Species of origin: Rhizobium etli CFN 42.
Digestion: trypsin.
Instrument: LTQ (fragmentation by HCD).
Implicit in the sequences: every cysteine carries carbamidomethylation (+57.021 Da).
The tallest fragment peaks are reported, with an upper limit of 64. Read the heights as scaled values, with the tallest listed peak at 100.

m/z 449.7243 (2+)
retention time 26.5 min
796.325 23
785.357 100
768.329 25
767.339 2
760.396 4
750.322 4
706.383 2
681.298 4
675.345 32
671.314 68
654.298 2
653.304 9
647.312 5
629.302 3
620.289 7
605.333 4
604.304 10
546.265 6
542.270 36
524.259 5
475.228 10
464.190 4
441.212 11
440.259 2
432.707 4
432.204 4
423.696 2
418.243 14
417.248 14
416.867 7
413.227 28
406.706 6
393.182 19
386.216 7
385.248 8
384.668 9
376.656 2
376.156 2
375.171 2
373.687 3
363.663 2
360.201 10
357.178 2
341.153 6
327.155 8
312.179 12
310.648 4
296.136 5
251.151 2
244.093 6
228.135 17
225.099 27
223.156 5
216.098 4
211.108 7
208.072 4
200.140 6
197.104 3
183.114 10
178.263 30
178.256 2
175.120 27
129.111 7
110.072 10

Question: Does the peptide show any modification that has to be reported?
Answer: Yes. To be listed: deamidation on Q3.

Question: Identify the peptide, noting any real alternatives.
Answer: INQ[Deamidated]ETHR
Confidence in the match: almost certain, 99%

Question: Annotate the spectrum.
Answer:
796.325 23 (?)
785.357 100 (y6)
768.329 25 (y6-NH3)
767.339 2 (y6-H2O)
760.396 4 (?)
750.322 4 (?)
706.383 2 (?)
681.298 4 (?)
675.345 32 (?)
671.314 68 (y5)
654.298 2 (?)
653.304 9 (y5-H2O)
647.312 5 (?)
629.302 3 (?)
620.289 7 (?)
605.333 4 (?)
604.304 10 (?)
546.265 6 (?)
542.270 36 (y4)
524.259 5 (y4-H2O)
475.228 10 (?)
464.190 4 (?)
441.212 11 (precursor-NH3^2+)
440.259 2 (?)
432.707 4 (?)
432.204 4 (?)
423.696 2 (?)
418.243 14 (?)
417.248 14 (?)
416.867 7 (?)
413.227 28 (y3)
406.706 6 (?)
393.182 19 (y6^2+)
386.216 7 (?)
385.248 8 (?)
384.668 9 (y6-NH3^2+)
376.656 2 (?)
376.156 2 (?)
375.171 2 (?)
373.687 3 (?)
363.663 2 (?)
360.201 10 (?)
357.178 2 (b3)
341.153 6 (?)
327.155 8 (y5-H2O^2+)
312.179 12 (y2)
310.648 4 (?)
296.136 5 (?)
251.151 2 (?)
244.093 6 (internal NQ[Deamidated])
228.135 17 (b2)
225.099 27 (?)
223.156 5 (?)
216.098 4 (internal NQ[Deamidated]-CO)
211.108 7 (b2-NH3)
208.072 4 (?)
200.140 6 (a2)
197.104 3 (?)
183.114 10 (?)
178.263 30 (?)
178.256 2 (?)
175.120 27 (y1)
129.111 7 (?)
110.072 10 (H immonium)

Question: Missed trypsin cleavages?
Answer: No site was missed.

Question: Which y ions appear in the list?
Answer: y1, y2, y3, y4, y5 and y6.